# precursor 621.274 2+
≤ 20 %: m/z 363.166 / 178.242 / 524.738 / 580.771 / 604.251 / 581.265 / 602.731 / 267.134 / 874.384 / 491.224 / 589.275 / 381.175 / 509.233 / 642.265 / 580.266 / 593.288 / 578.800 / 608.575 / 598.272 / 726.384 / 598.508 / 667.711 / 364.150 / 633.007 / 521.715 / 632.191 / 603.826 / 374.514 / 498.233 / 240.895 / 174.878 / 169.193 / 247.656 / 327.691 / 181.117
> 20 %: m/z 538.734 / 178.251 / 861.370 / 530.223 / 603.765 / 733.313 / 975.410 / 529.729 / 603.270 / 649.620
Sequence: YWM[+15.9949]HVQNTF
Estimated probability: 99%
Lower-ranked matches: none
Calculated mass: 1240.5335 Da | Explained intensity: 52% | Protein match: Kelch-like protein 24 (KLHL24, Q6TFL4) | Position in protein: 523-531 | Protein's organism: Homo sapiens | Neutral mass: 1240.533 Da | Stretches of unproven order: Y1-V5
What each peak is:
267.134,y2
381.175,y3
509.233,y4
733.313,b5
861.370,b6
975.410,b7
538.734,b8++
363.166,y3-H2O
364.150,y3-NH3
491.224,y4-H2O
874.384,y7-H2O
529.729,b8-H2O++
530.223,b8-NH3++
589.275,p-CH4SO++

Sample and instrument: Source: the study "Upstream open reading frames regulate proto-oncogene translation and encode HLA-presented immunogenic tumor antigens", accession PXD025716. Sampled organism(s): Homo sapiens. Sample details: material: CD34-enriched hematopoietic progenitor cells from mobilized blood; clinical group: benign (no hematological malignancy); extract: HLA class I peptides (W6/32 immunoaffinity); method: nano-LC-MS/MS, Orbitrap Fusion Lumos, CID, positive. Peptides analyzed as is, no protease digest. How were the ions fragmented? By CID.